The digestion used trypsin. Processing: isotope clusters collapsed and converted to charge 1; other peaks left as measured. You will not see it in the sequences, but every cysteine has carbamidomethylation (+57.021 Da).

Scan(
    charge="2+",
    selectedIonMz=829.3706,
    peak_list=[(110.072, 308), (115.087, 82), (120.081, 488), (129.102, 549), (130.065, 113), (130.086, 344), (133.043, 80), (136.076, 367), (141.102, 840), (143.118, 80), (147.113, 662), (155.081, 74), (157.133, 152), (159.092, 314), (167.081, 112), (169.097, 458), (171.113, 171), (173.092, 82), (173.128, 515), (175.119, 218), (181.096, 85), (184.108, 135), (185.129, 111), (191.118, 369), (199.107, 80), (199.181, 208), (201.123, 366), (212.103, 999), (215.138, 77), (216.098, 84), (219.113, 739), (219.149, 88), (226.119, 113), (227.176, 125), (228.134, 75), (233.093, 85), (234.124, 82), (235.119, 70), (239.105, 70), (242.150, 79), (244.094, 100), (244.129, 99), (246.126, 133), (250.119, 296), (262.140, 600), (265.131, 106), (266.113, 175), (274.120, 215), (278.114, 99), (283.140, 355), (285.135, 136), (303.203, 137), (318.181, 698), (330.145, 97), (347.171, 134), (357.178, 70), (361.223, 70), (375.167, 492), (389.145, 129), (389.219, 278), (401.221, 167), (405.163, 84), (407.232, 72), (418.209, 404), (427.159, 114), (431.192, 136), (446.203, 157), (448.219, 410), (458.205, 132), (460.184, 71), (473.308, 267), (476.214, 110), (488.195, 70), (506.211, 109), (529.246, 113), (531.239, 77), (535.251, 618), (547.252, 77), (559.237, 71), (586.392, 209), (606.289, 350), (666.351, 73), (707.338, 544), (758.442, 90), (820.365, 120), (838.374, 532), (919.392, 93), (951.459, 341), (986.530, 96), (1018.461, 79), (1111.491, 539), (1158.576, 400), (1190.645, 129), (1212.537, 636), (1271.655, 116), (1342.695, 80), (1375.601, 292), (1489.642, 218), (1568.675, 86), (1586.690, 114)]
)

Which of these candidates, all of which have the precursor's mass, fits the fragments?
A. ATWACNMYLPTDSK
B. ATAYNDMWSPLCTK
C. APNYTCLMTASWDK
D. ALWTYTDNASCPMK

APNYTCLMTASWDK, candidate C. Looking at matched b and y ions, we get 4 for A, 4 for B, 18 for C and 3 for D.

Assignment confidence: almost certain
Peak identities:
- 212.103: int(PN)
- 141.102: a(2)
- 147.113: y(1)
- 1212.537: y(10)
- 535.251: y(4)
- 262.140: y(2)
- 129.102: y(1)-18
- 707.338: y(6)
- 1111.491: y(9)
- 838.374: y(7)
- 375.167: int(PNY)
- 169.097: b(2)
- 448.219: y(3)
- 418.209: a(4)
- 136.076: Y immonium
- 283.140: b(3)
- 606.289: y(5)
- 130.086: y(1)-17
- 951.459: y(8)
- 159.092: W immonium
- 250.119: int(NY-28)
- 1375.601: y(11)
- 1489.642: y(12)
- 274.120: int(CL)
- 266.113: b(3)-17
- 446.203: b(4)
- 431.192: y(3)-17
- 184.108: int(PN-28)
- 246.126: int(CL-28)
- 389.145: int(SWD)
- 820.365: b(7)
- 1586.690: y(13)
- 529.246: b(5)-18
- 476.214: int(PNYT)
- 506.211: int(TCLM)
- 265.131: b(3)-18
- 278.114: int(NY)
- 244.129: y(2)-18
- 1568.675: y(13)-18
- 233.093: int(MT)
- 405.163: int(CLM)
- 173.092: int(TA)
- 133.043: C(cam) immonium
- 547.252: b(5)
- 155.081: int(TA-18)
- 460.184: int(ASWD)